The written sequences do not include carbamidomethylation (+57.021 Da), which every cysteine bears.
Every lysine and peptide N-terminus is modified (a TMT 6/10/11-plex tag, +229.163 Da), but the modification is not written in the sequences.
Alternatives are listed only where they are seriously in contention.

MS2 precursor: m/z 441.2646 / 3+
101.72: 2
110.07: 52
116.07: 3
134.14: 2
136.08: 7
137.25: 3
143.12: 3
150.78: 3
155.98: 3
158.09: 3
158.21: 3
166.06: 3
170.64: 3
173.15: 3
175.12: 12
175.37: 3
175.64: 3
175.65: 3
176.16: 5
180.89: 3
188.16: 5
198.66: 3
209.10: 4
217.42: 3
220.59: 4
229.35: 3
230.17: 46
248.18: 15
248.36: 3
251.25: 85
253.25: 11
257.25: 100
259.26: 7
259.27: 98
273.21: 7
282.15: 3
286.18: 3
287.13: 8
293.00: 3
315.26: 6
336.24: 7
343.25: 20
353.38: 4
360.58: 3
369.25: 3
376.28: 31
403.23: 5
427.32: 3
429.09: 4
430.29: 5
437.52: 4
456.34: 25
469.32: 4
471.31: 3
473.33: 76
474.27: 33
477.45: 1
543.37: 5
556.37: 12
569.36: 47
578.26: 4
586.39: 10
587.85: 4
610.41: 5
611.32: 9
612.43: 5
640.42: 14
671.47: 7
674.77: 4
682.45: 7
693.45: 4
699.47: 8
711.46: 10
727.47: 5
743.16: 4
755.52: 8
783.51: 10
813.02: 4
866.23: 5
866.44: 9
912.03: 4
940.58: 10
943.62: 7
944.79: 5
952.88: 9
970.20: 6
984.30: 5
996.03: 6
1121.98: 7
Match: LLPSAHAVER
Confidence in the match: 99%
Alternatives: none found
PTMs: only the fixed ones; Theoretical neutral mass: 1320.7717 Da; Mass error: +0.2 ppm; Share of listed intensity explained: 25%; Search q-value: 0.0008; Order not fixed by the main ion series: P3-S4, V8-E9
Marked peaks:
* 175.12 = y1
* 403.23 = y3
* 474.27 = y4
* 611.32 = y5
* 866.44 = y8
* 343.25 = b1
* 456.34 = b2
* 640.42 = b4
* 711.46 = b5
* 158.09 = y1-17
* 287.13 = y2-17
* 693.45 = b5-18
* 315.26 = a1
* 612.43 = a4
* 110.07 = immonium H
* 230.17 = intact tag

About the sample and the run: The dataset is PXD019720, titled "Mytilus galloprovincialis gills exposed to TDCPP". The sample comes from Mytilus galloprovincialis. Recorded for this sample: run type: fraction series; material: gills; mixed conditions: control, solvent control (acetone) and TDCPP 10 µg/L at 7 and 28 days; extract: high pH reversed-phase peptide fraction; fraction: fraction 8. Enzyme: trypsin. Which instrument? LTQ Orbitrap Elite.